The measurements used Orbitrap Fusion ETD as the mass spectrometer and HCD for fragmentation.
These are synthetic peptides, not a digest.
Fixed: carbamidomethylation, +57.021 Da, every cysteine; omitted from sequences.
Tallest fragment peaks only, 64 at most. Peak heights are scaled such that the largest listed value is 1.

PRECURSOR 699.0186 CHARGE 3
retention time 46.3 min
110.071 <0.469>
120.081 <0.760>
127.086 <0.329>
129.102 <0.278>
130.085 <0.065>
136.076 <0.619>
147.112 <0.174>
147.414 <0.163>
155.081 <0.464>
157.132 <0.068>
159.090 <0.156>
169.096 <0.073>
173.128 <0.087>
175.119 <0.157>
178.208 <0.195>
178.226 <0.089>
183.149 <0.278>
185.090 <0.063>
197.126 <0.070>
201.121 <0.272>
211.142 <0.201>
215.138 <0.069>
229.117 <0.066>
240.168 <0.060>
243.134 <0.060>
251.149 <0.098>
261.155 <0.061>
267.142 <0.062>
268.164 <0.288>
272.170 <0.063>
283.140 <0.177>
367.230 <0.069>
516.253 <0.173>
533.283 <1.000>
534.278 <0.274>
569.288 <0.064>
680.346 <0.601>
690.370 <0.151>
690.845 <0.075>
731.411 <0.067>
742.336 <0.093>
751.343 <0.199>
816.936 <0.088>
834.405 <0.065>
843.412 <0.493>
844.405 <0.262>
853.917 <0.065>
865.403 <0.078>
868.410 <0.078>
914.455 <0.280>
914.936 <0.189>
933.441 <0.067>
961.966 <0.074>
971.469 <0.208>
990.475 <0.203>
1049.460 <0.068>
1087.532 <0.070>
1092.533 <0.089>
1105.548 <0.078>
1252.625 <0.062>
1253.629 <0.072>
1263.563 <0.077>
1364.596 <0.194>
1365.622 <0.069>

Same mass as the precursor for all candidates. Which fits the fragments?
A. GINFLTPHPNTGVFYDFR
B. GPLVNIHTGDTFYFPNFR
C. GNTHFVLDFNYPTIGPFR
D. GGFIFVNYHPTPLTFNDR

Answer B: GPLVNIHTGDTFYFPNFR. Ion types: b and y; matched: 1 for A, 16 for B, 4 for C and 1 for D.

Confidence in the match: high, 99%
Ions assigned:
110.071	imm. H
120.081	imm. F
127.086	a2
136.076	imm. Y
155.081	b2
175.119	y1
183.149	int. PL-CO
211.142	int. PL
240.168	a3
251.149	int. IH
267.142	y4 2+
268.164	b3
367.230	b4
516.253	y4-NH3
533.283	y4
534.278	y4 isotope
680.346	y5
731.411	b7
742.336	y12-H2O 2+
751.343	y12 2+
843.412	y6
844.405	y6 isotope
914.455	y15 2+
961.966	y16-H2O 2+
990.475	y7
1087.532	b11-H2O
1105.548	b11
1252.625	b12
1253.629	b12 isotope
1263.563	y10
1364.596	y11
1365.622	y11 isotope